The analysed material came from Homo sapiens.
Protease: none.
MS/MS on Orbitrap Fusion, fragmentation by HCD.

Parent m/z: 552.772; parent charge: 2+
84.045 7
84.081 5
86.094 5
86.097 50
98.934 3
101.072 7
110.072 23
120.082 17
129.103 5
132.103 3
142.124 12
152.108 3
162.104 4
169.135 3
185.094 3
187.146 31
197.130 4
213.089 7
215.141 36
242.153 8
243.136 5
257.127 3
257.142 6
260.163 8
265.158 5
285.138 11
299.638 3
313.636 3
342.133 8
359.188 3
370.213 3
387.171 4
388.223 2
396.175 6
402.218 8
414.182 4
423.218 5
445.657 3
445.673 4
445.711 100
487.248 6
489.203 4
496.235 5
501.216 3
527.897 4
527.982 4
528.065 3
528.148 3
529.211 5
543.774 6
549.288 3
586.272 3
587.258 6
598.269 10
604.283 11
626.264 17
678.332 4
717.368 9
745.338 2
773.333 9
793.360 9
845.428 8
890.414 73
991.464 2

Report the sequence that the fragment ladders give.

For precursor m/z 552.772 and charge 2+: neutral mass 1103.529 Da.

The y series goes from the C-terminus, and its starting value is water plus a proton (19.018):
y2 265.158: +246.140 = a gap, perhaps F + V
y3 402.218: +137.060 = H
y4 549.288: +147.070 = F
y5 678.332: +129.044 = E
y6 793.360: +115.028 = D
y7 890.414: +97.054 = P
y8 991.464: +101.050 = T
Step from the last y ion to MH+: 113.07 = L/I

Result: LTPDEFH[gap 246.140], incomplete where a mass is shown. L is written for L/I.

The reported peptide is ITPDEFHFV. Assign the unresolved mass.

246.140 = FV (calculated 246.137)
Its calculated mass is 1103.529 Da, and the precursor gives 1103.529.

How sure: 99%
Assignments: 84.045 [imm. E-H2O] | 86.097 [imm. L/I] | 110.072 [imm. H] | 120.082 [imm. F] | 185.094 [int(PD-CO)] | 187.146 [a2] | 197.130 [b2-H2O] | 213.089 [int(PD)] | 215.141 [b2] | 257.142 [int(FH-CO)] | 265.158 [y2] | 285.138 [int(FH)] | 342.133 [int(PDE)] | 402.218 [y3] | 414.182 [int(EFH)] | 445.711 [y7++] | 489.203 [int(PDEF)] | 496.235 [y8++] | 529.211 [int(DEFH)] | 543.774 [parent-H2O++] | 549.288 [y4] | 626.264 [int(PDEFH)] | 678.332 [y5] | 773.333 [int(PDEFHF)] | 793.360 [y6] | 890.414 [y7] | 991.464 [y8]
Looks chimeric with: QM[+15.9949]TNILQQI, charge 2, m/z 552.79; its peaks: 132.103 [y1] | 260.163 [y2] | 388.223 [y3] | 604.283 [b5] | 717.368 [b6] | 845.428 [b7]